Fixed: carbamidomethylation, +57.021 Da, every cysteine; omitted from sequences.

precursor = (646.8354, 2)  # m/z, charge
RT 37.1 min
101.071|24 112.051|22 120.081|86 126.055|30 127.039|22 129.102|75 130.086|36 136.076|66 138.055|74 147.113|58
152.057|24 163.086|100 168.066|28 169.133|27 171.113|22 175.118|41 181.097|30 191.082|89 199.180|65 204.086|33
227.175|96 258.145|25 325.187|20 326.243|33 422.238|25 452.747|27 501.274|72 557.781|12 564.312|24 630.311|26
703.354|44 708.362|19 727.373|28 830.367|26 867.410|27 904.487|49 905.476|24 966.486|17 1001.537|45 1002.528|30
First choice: (carb)-FTPPVQAAYQK
Confidence in the match: high, 99%
Alternatives: none
PTMs: carbamylation on the N-terminus | Molecular formula: C60H89N15O17 | Calculated mass: 1291.6561 Da | Mass error: +0.1 ppm | Matched intensity: 52% | Cleavages seen: 5 of 10 | Protein's organism: Homo sapiens | Precursor neutral mass: 1291.656 Da | Stretches of unproven order: P4-V5, Q6-Q10
Annotation:
m/z 163.09: a1
m/z 191.08: b1
m/z 120.08: F immonium
m/z 129.10: y1-18
m/z 501.27: y9^2
m/z 136.08: Y immonium
m/z 147.11: y1
m/z 904.49: y8
m/z 1001.54: y9
m/z 130.09: y1-17
m/z 452.75: y8^2
m/z 258.15: y2-17
m/z 422.24: int. PPVQ
m/z 101.07: Q immonium
m/z 564.31: int. PPVQAA
m/z 325.19: int. PVQ
m/z 708.36: y6

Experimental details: The sample material stems from Homo sapiens. Tandem mass spectra were obtained by HCD.